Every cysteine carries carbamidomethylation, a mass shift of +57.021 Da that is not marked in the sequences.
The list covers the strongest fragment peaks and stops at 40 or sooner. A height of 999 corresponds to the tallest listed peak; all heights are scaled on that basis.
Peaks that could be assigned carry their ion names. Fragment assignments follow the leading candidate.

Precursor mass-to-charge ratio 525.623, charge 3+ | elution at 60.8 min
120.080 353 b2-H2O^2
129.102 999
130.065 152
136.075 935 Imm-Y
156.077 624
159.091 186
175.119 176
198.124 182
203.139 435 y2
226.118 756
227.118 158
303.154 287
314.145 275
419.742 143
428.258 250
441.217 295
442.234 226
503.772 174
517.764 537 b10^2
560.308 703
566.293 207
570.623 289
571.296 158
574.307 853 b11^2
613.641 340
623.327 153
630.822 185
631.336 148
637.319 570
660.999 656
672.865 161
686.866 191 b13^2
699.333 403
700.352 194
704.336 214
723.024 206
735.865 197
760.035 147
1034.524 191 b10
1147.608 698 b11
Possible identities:
#1 KQSGGKVADYIPQLA, probability 0.60
Neutral mass: 1573.847 Da

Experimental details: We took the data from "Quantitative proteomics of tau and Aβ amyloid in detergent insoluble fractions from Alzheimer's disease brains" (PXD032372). The sample derives from Homo sapiens. Experimental condition: material: frontal cortex; clinical group: Alzheimer's disease. The enzyme used for digestion was Lys-N. Recorded with HCD fragmentation (instrument: Orbitrap Eclipse).